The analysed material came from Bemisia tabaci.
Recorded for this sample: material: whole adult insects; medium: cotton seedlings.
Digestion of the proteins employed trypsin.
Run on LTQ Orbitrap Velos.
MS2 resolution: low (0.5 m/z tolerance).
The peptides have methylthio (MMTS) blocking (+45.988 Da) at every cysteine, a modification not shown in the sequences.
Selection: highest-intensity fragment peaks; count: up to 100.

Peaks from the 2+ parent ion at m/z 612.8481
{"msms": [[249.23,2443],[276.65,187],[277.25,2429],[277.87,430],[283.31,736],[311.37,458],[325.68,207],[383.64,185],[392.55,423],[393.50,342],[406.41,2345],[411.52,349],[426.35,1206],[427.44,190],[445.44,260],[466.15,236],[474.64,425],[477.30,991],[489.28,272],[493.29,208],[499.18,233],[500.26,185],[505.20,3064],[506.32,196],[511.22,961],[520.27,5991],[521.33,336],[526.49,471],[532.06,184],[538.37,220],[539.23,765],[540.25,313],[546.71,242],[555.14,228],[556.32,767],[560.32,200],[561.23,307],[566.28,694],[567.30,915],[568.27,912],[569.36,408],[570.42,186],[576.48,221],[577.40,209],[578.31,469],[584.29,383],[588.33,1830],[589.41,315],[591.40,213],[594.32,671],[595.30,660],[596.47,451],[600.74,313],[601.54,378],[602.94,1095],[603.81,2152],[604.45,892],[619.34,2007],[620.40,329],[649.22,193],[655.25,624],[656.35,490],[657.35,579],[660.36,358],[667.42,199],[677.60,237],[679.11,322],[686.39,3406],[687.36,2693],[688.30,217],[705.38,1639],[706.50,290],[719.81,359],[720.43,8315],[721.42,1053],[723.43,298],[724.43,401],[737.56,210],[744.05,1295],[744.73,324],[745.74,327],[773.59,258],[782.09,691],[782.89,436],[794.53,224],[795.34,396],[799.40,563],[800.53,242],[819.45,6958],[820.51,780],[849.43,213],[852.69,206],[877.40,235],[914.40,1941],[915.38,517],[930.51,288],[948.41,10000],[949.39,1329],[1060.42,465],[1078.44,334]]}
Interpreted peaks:
- 520.27: y4
- 619.34: y5 +V
- 720.43: y6 +T
- 819.45: y7 +V
- 948.41: y8 +E
- 277.25: b2 +LY
- 505.20: b4 +EV
- 705.38: b6 +TV
- 1078.44: b9 +PLY
- 930.51: y8-H2O
- 588.33: b5-H2O
- 249.23: a2
- 477.30: a4
- 578.31: a5
- 603.81: p-H2O^2
- 506.32: b4+i
- 521.33: y4+i
- 589.41: b5-H2O+i
- 620.40: y5+i
- 706.50: b6+i
- 721.42: y6+i
- 820.51: y7+i
- 949.39: y8+i
Interpretation: LYEVTVPLYK (0.99)
Modified residues: none
Formula: C60H93N11O16
Calculated monoisotopic mass: 1223.6802 Da
Precursor mass error: +1.2 ppm
Intensity explained: 57%
Order not fixed by the main ion series: L1-Y2, P7-Y9